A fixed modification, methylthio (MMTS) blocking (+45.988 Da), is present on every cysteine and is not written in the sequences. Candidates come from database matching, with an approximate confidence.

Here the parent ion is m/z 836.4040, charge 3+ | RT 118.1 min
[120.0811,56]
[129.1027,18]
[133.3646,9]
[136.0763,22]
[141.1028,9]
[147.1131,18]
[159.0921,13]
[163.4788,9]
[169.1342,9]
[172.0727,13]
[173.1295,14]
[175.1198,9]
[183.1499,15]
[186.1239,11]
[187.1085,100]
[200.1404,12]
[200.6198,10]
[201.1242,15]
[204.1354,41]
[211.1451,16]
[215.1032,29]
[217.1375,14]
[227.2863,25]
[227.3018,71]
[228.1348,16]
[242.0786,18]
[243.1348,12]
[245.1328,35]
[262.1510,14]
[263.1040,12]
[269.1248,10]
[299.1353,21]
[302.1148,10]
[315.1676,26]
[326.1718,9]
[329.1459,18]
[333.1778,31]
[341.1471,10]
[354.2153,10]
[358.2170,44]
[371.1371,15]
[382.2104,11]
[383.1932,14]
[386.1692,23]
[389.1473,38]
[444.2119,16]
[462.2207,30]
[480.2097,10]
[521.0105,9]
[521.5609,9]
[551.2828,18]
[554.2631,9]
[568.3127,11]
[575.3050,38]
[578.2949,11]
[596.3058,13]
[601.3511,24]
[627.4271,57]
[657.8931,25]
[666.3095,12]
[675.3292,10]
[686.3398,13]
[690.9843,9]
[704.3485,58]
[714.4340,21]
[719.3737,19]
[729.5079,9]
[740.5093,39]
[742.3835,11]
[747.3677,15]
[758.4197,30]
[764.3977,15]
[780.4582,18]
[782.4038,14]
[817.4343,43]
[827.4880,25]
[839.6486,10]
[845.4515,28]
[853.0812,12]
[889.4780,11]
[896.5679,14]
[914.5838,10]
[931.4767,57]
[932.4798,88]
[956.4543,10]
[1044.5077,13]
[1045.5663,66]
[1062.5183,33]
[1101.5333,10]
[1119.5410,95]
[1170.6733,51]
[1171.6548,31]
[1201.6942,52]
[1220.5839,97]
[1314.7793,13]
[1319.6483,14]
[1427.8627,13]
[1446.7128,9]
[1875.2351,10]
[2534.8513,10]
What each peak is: 147.1131 y1 | 204.1354 y2 | 333.1778 y3 | 462.2207 y4 | 575.3050 y5 | 704.3485 y6 | 817.4343 y7 | 931.4767 y8 | 1062.5183 y9 | 1119.5410 y10 | 1220.5839 y11 | 1319.6483 y12 | 956.4543 y18(2+) | 215.1032 b2 | 329.1459 b3 | 386.1692 b4 | 596.3058 b6 | 782.4038 b8 | 1044.5077 b10 | 1101.5333 b11 | 129.1027 y1-H2O | 186.1239 y2-H2O | 315.1676 y3-H2O | 444.2119 y4-H2O | 686.3398 y6-H2O | 578.2949 b6-H2O | 666.3095 b7-NH3 | 764.3977 b8-H2O | 187.1085 a2 | 568.3127 a6 | 269.1248 internal-NGP | 382.2104 internal-NGPI | 120.0811 immonium F
Top hit: DVNGPISVFDGSVTGMNLELEEGK
Match confidence: 0.99
Not ruled out: none found
Modified residues: none
Intensity explained: 42%
Backbone bonds with an ion: 19 of 23
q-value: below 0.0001
Observed mass: 2506.190 Da
Stretches of unproven order: D1-V2, P5-I6, S7-V8, F9-D10

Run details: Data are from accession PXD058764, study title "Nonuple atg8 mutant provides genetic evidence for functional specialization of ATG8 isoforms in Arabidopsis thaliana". This one is from Arabidopsis thaliana. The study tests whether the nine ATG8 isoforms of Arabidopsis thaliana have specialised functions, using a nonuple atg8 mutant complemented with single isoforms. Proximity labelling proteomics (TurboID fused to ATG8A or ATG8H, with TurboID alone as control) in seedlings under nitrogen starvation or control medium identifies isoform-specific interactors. Experimental condition: strain: Col-0; material: seedlings, 7-day-old; extract: streptavidin pull-down of biotinylated proteins, on-bead trypsin digest. The peptides result from digestion with trypsin. Acquisition: HCD on Orbitrap Exploris 480.